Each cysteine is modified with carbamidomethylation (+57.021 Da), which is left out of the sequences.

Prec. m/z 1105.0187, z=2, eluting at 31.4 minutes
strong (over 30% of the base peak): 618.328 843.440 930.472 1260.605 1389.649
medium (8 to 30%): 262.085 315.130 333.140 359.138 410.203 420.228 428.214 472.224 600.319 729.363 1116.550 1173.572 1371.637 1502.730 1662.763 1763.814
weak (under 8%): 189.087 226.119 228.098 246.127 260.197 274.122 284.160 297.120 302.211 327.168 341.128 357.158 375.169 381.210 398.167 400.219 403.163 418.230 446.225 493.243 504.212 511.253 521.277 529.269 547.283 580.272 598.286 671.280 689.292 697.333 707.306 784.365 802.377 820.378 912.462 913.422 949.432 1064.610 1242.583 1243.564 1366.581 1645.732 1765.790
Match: TSGSITCLESGWSPQPTCIK (prob. 99%)
Mods: only the fixed ones
Formula: C93H149N25O33S2
Monoisotopic mass: 2208.0191 Da
Cleavages seen: 15 of 19
Measured neutral mass: 2208.023 Da
Peak assignments:
  189.09 b2
  226.12 int(PQ)
  228.10 b3-H2O
  246.13 int(CL-CO)
  260.20 y2
  262.09 int(TC)
  274.12 int(CL)
  315.13 b4-H2O
  327.17 int(QPT)
  333.14 b4
  341.13 int(PTC-H2O)
  357.16 int(ITC-H2O)
  359.14 int(PTC)
  375.17 int(ITC)
  403.16 int(CLE)
  410.20 int(SPQP)
  418.23 a5
  420.23 y3
  428.21 b5-H2O
  446.23 b5
  472.22 int(PTCI)
  504.21 int(TCLE)
  521.28 y4
  600.32 y5-H2O
  618.33 y5
  689.29 b7-H2O
  697.33 int(PQPTCI)
  707.31 b7
  729.36 y6-NH3
  802.38 b8-H2O
  843.44 y7
  912.46 y8-H2O
  930.47 y8
  949.43 b9
  1116.55 y9
  1173.57 y10
  1260.61 y11
  1371.64 y12-H2O
  1389.65 y12
  1502.73 y13
  1645.73 y14-NH3
  1662.76 y14
  1763.81 y15

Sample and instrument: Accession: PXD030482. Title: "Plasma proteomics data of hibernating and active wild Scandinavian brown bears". In terms of species, the sample is from Ursus arctos arctos. EDTA plasma denatured with deoxycholate, reduced, alkylated, 50K MWCO filtration, permeate trypsin digested, StageTip desalted; nanoLC (C18, 60 min gradient) Q Exactive HF, data-dependent top-20 HCD, positive mode. Proteolysis: trypsin. The measurements used Q Exactive HF as the mass spectrometer and HCD for fragmentation.